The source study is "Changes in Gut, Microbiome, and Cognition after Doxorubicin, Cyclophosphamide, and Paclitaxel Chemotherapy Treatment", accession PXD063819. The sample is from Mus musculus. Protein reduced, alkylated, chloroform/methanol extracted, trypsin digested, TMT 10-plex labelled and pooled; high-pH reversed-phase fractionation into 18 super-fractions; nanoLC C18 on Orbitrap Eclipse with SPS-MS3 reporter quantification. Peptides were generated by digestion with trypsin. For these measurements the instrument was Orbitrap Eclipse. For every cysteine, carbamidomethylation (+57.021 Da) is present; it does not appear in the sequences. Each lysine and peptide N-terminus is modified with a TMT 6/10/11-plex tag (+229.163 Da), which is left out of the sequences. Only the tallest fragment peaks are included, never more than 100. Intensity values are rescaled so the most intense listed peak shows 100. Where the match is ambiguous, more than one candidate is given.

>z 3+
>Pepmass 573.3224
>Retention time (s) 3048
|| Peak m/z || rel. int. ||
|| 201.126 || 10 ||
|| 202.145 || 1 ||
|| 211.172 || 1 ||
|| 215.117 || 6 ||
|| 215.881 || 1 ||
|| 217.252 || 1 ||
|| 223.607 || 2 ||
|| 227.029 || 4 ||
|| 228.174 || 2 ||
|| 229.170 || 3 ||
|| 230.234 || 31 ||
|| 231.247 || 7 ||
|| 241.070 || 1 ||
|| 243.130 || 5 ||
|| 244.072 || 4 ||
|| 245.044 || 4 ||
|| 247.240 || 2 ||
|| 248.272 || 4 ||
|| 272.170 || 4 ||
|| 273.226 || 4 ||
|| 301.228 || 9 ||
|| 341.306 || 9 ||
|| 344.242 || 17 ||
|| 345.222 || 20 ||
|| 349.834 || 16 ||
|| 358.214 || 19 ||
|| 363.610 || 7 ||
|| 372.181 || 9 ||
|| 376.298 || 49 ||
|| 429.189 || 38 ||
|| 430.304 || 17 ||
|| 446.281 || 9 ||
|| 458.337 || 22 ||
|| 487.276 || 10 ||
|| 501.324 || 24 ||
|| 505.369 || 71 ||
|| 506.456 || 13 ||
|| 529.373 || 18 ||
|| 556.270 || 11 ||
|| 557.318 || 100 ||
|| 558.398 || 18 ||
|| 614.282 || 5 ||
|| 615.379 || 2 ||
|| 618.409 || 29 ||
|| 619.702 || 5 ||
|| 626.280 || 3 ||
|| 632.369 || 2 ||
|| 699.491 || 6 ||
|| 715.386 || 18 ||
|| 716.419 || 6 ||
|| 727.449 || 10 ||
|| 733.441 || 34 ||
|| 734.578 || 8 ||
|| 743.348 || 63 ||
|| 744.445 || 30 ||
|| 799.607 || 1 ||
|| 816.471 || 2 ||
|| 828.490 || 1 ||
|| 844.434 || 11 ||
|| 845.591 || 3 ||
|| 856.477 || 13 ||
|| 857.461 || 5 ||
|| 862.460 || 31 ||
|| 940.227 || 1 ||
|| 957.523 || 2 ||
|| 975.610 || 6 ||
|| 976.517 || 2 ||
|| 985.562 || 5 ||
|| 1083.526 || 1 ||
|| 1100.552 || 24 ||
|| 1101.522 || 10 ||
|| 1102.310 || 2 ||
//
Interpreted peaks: 618.409 y3, 733.441 y4, 862.460 y5, 557.318 b3, 856.477 b5, 985.562 b6, 1100.552 b7, 716.419 y4-NH3, 358.214 y4-H2O 2+, 844.434 y5-H2O, 957.523 y6-H2O, 1083.526 b7-NH3, 828.490 a5
Proposed sequence: AQQWLEDLEK (confidence 90%)
Chemical formula: C72[13C]8H126N16[15N]2O23
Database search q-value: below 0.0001
Taxon: Mus musculus
Measured neutral mass: 1716.945 Da
Stretches of unproven order: A1-Q3, W4-L5, L8-K10